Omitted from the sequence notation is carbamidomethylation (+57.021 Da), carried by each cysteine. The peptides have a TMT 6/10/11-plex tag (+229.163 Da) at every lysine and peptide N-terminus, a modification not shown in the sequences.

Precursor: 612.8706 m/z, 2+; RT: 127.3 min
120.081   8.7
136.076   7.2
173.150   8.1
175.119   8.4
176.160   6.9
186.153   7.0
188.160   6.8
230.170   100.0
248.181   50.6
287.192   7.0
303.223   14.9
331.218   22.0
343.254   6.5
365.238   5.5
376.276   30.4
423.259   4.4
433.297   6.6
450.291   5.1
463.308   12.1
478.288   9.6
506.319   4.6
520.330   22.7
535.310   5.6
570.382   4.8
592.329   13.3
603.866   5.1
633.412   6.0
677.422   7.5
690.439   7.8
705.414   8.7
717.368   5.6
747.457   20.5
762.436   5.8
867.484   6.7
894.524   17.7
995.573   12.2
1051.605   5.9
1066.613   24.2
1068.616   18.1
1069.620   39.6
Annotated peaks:
| m/z | ion |
|---|---|
| 376.276 | y1+ +K |
| 463.308 | y2+ +S |
| 520.330 | y3+ +G |
| 633.412 | y4+ +L |
| 690.439 | y5+ +G |
| 747.457 | y6+ +G |
| 894.524 | y7+ +F |
| 331.218 | b1+ +T |
| 478.288 | b2+ +F |
| 535.310 | b3+ +G |
| 592.329 | b4+ +G |
| 705.414 | b5+ +L |
| 762.436 | b6+ +G |
| 303.223 | a1+ |
| 450.291 | a2+ |
| 677.422 | a5+ |
| 603.866 | precursor-H2O++ |
| 120.081 | imm. F |
| 230.170 | intact tag |
Potential peptides:
1. TFGGLGSK, probability 0.99
Chemical formula: C50[13C]8H95N11[15N]2O15
Theoretical neutral mass: 1223.7280 Da
Error: -1.1 ppm
Cleavages seen: 7 of 7
Source protein: Neuroblast differentiation-associated protein AHNAK (AHNAK, Q09666)
Organism: Homo sapiens

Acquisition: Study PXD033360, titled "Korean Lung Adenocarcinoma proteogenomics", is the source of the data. The sample was sourced from Homo sapiens. Digestion was done with trypsin. Spectra from Q Exactive, fragmentation method HCD.